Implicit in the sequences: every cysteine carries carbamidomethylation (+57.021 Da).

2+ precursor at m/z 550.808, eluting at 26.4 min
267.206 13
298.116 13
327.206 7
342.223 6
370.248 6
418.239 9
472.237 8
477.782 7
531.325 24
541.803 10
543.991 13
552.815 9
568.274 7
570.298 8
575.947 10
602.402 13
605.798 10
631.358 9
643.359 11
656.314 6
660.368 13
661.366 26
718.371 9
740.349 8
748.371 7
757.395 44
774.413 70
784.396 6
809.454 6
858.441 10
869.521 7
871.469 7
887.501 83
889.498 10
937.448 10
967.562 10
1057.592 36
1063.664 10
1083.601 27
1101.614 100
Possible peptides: {"(+43.01)-GILNEIKDR": "70%", "something unlisted": "30%"}
Peak assignments:
- 327.21: b3+
- 418.24: y3+
- 531.33: y4+
- 541.80: p-H2O++
- 570.30: b5+
- 660.37: y5+
- 757.40: y6-NH3+
- 774.41: y6+
- 887.50: y7+

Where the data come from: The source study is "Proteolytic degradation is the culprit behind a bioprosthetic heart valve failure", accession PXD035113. Sample: Homo sapiens. The sample was digested using trypsin. Spectrometer: maXis.